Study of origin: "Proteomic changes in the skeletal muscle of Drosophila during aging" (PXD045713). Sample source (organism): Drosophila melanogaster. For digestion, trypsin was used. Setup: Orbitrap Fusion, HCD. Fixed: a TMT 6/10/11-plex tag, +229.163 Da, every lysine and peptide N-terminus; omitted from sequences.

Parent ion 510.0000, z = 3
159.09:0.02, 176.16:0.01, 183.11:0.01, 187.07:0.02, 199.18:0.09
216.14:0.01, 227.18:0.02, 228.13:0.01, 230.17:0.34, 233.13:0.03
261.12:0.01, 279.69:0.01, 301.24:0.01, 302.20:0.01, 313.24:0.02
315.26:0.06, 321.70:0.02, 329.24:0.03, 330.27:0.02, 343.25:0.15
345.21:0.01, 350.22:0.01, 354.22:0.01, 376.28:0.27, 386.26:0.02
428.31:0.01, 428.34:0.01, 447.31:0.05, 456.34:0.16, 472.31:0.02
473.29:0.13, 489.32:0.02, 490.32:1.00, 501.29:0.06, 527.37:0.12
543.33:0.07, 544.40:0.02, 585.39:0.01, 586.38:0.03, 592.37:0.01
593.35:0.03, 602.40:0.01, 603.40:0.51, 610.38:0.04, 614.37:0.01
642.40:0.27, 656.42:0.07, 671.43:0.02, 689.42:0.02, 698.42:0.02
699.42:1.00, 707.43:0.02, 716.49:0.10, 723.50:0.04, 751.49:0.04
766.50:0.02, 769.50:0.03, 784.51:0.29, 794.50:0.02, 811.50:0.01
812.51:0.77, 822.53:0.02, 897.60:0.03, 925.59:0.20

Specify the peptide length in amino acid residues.
Number of residues: 10.

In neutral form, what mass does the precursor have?
1526.978 Da, which is the difference m/z − 1.00728 multiplied by 3.

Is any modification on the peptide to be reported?
Modifications to report: none.

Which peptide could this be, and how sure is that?
ILADGLLINK
Certainty: 0.99
Other possibilities: n/a

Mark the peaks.
376.28 (y_1), 490.32 (y_2), 603.40 (y_3), 302.20 (y_3++), 716.49 (y_4), 343.25 (b_1), 456.34 (b_2), 527.37 (b_3), 642.40 (b_4), 699.42 (b_5), 812.51 (b_6), 925.59 (b_7), 472.31 (y_2-H2O), 473.29 (y_2-NH3), 585.39 (y_3-H2O), 586.38 (y_3-NH3), 794.50 (b_6-H2O), 315.26 (a_1), 428.34 (a_2), 671.43 (a_5), 784.51 (a_6), 897.60 (a_7), 187.07 (internal AD), 199.18 (internal LL-CO), 227.18 (internal LL), 228.13 (internal IN), 230.17 (cleaved tag)

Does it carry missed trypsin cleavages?
Count: 0.

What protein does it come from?
Factor of interpulse interval (fipi, Q9VR25), residues 171 to 180.

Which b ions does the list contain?
b1, b2, b3, b4, b5, b6 and b7.

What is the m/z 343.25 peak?
The signal at m/z 343.25 is annotated b_1: the first residue (I), charge 1+.